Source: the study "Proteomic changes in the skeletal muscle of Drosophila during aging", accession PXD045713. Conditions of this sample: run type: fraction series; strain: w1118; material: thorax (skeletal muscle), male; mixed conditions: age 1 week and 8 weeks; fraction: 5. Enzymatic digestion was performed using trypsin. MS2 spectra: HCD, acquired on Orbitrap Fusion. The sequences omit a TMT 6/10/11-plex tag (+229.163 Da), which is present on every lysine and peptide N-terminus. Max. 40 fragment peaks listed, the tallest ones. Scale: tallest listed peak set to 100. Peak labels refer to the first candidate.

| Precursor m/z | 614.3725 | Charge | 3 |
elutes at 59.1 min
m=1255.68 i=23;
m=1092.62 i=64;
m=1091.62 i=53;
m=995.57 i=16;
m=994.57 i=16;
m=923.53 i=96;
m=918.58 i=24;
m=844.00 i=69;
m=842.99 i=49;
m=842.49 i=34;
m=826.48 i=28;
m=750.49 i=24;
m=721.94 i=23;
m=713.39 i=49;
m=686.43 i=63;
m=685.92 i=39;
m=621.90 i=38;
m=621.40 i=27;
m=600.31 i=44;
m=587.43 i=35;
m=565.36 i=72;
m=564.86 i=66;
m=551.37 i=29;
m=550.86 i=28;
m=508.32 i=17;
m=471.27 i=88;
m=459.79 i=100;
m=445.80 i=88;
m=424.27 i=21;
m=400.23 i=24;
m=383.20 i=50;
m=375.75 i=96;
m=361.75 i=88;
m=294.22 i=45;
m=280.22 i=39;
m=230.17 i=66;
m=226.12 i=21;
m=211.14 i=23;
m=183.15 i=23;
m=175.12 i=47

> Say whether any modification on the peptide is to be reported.
No modification to report.

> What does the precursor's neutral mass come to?
Multiplying (m/z − 1.00728) by 3 gives a neutral mass of 1840.096 Da.

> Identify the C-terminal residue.
The residue is arginine (R).

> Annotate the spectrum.
- 175.12: y1
- 183.15: int PL-CO
- 211.14: int PL
- 226.12: int PQ
- 230.17: whole tag
- 294.22: b1++
- 375.75: b2++
- 383.20: y3-NH3
- 400.23: y3
- 424.27: b3++
- 459.79: b4++
- 471.27: y4
- 508.32: b5++
- 564.86: b6++
- 565.36: b6++ isotope
- 587.43: b1
- 600.31: y5
- 621.40: b7++
- 621.90: b7++ isotope
- 685.92: b8++
- 686.43: b8++ isotope
- 713.39: y6
- 750.49: b2
- 826.48: y7
- 918.58: b4
- 923.53: y8
- 994.57: y9
- 995.57: y9 isotope
- 1091.62: y10
- 1092.62: y10 isotope

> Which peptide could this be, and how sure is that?
KYPAPLIEAPQR
Est. probability: 99%
Not ruled out: none